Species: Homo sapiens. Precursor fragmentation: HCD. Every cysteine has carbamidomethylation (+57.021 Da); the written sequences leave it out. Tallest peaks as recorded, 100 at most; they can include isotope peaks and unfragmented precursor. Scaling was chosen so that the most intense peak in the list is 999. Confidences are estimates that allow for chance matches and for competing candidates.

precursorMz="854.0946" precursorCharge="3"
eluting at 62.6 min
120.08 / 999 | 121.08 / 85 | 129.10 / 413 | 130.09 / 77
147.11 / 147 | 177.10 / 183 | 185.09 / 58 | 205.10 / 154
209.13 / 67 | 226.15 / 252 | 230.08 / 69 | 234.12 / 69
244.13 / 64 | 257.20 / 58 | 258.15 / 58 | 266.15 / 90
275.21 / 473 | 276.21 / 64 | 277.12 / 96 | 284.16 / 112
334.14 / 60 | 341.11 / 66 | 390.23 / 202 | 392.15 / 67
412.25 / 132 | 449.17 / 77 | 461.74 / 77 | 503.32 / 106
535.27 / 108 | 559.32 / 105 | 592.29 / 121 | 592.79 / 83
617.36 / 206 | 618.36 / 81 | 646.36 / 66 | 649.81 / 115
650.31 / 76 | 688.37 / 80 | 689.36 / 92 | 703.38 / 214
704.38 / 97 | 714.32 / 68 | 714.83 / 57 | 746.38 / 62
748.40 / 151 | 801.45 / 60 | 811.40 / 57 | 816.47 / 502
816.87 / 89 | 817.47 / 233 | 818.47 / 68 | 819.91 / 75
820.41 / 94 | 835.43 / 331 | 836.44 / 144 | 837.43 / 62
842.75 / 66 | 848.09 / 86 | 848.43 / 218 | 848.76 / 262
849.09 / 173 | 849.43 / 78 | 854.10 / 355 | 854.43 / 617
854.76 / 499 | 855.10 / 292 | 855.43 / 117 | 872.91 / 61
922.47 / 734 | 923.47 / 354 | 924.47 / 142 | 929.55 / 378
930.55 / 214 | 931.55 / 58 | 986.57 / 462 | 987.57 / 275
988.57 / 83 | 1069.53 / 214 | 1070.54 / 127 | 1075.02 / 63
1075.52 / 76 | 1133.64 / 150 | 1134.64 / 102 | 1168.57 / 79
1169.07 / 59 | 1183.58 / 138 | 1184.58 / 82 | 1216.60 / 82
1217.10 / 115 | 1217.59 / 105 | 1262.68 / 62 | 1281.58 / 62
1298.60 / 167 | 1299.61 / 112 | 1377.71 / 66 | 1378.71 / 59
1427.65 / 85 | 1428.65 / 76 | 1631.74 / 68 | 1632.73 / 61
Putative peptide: KPSVFSGLLGFEDNFSSMNLDKK (very strong)
PTMs: none | Monoisotopic mass: 2559.2679 Da | Error: -2.3 ppm | Backbone bonds with an ion: 21 of 22 | Protein match: Inositol polyphosphate 5-phosphatase OCRL (OCRL, Q01968) | Protein positions: 141-163 | Protein's organism: Homo sapiens
Peak annotations: y1 (147.11) | y2 (275.21) | y3 (390.23) | y4 (503.32) | y5 (617.36) | y6 (748.40) | y7 (835.43) | y8 (922.47) | y8(2+) (461.74) | y9 (1069.53) | y9(2+) (535.27) | y10 (1183.58) | y10(2+) (592.29) | y11 (1298.60) | y11(2+) (649.81) | y12 (1427.65) | y12(2+) (714.32) | y14 (1631.74) | y15(2+) (872.91) | y19(2+) (1075.02) | y22(2+) (1216.60) | b2 (226.15) | b4 (412.25) | b5 (559.32) | b6 (646.36) | b7 (703.38) | b9 (929.55) | b10 (986.57) | b11 (1133.64) | b12 (1262.68) | b13 (1377.71) | b13(2+) (689.36) | b14(2+) (746.38) | b15(2+) (819.91) | y1-H2O (129.10) | y1-NH3 (130.09) | y2-H2O (257.20) | y11-NH3 (1281.58) | b2-NH3 (209.13) | b15-NH3(2+) (811.40) | a6 (618.36) | parent-H2O(3+) (848.09) | parent-NH3(3+) (848.43) | parent(3+) (854.10) | int GF-CO (177.10) | int PS (185.09) | int GF (205.10) | int DN (230.08) | int DK (244.13) | int SGL (258.15) | int PSV-H2O (266.15) | int FE (277.12) | int PSV (284.16) | int GFE (334.14) | int FED (392.15) | int GFED (449.17) | imm(F) (120.08) | imm(F) M+1 (121.08) | y2 M+1 (276.21) | y10(2+) M+1 (592.79) | y11(2+) M+1 (650.31) | b7 M+1 (704.38) | y12(2+) M+1 (714.83) | b15(2+) M+1 (820.41) | y7 M+1 (836.44) | parent-NH3(3+) M+1 (848.76) | parent-NH3(3+) M+2 (849.09) | parent-NH3(3+) M+3 (849.43) | parent(3+) M+1 (854.43) | parent(3+) M+2 (854.76) | parent(3+) M+3 (855.10) | y8 M+1 (923.47) | y8 M+2 (924.47) | b9 M+1 (930.55) | b9 M+2 (931.55) | b10 M+1 (987.57) | b10 M+2 (988.57) | y9 M+1 (1070.54) | y19(2+) M+1 (1075.52) | b11 M+1 (1134.64) | y10 M+1 (1184.58) | y22(2+) M+1 (1217.10) | y22(2+) M+2 (1217.59) | y11 M+1 (1299.61) | b13 M+1 (1378.71) | y12 M+1 (1428.65) | y14 M+1 (1632.73)